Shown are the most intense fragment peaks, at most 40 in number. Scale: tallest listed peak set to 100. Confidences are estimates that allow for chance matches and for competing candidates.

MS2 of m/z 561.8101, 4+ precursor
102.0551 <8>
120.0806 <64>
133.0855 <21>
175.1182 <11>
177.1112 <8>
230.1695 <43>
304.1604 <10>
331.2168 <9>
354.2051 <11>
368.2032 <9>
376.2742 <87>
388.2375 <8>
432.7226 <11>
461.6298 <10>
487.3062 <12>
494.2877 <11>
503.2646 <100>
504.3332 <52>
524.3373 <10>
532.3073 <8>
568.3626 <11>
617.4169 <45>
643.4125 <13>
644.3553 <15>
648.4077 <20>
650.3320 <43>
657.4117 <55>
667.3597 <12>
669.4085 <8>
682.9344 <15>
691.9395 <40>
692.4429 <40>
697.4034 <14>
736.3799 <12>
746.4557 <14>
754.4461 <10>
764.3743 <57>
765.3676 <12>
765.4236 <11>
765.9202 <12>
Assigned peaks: [(376.2742, "y1"), (504.3332, "y2"), (617.4169, "y3"), (746.4557, "y4"), (494.2877, "y8+++"), (532.3073, "y9+++"), (331.2168, "b1"), (388.2375, "b2"), (503.2646, "b3"), (650.3320, "b4"), (764.3743, "b5"), (487.3062, "y2-NH3"), (643.4125, "y7-H3PO4++"), (691.9395, "y8-H3PO4++"), (644.3553, "b8-H3PO4++"), (765.4236, "b10-H3PO4++"), (736.3799, "a5"), (102.0551, "imm E"), (120.0806, "imm F"), (230.1695, "whole tag"), (692.4429, "y8-H3PO4++ isotope"), (765.9202, "b10-H3PO4++ isotope")]
Peptide call: [+229.1629]-TGDFNPS[+79.9663]K[+229.1629]LELQK[+229.1629] (secure, 99%)
Mods: a TMT 6/10/11-plex tag on the N-terminus, phosphorylation on S7, a TMT 6/10/11-plex tag on K8 and a TMT 6/10/11-plex tag on K13
Chemical formula: C89[13C]12H166N20[15N]3O31P
Calculated mass: 2243.2171 Da
Bonds covered: 9 of 12
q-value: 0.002
Precursor neutral mass: 2243.211 Da
Residues whose order the peaks leave open: P6-L9

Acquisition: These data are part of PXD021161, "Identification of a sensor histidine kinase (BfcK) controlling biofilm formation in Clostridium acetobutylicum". In terms of species, the sample is from Clostridium acetobutylicum. Sample details: medium: P2 fermentation medium. Digestion protease: trypsin. Instrument used: Q Exactive. Fragmentation used: HCD.